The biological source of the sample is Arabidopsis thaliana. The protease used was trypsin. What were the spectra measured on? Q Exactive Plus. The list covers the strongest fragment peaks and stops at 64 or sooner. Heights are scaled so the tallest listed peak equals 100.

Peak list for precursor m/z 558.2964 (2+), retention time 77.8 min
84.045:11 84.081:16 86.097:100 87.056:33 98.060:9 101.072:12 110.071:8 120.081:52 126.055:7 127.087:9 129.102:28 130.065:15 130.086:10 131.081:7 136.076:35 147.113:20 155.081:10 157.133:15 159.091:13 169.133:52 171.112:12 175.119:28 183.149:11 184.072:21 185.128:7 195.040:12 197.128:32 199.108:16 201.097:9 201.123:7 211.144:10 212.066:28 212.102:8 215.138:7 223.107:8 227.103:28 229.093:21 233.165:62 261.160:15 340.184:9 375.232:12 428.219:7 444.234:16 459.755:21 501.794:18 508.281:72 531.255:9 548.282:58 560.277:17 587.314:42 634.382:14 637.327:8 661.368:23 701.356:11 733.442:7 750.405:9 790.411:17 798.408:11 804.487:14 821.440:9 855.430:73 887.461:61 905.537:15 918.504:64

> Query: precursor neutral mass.
1114.578 Da; that is (m/z − 1.00728) times 2.

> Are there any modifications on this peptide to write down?
None.

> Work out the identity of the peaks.
175.119 → y(1)+
375.232 → y(3)+
587.314 → y(5)+
701.356 → y(6)+
798.408 → y(7)+
855.430 → y(8)+
428.219 → y(8)++
261.160 → b(2)+
233.165 → a(2)+
86.097 → Imm-L/I
87.056 → Imm-N
120.081 → Imm-F

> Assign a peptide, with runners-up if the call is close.
FIGPNPDSIR, firm

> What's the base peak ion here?
The identity of the m/z 86.097 peak is Imm-L/I: the immonium ion of leucine or isoleucine.

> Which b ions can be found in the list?
b2.

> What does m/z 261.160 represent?
m/z 261.160 is identified as b(2)+, representing the first 2 residues (FI), charge 1+.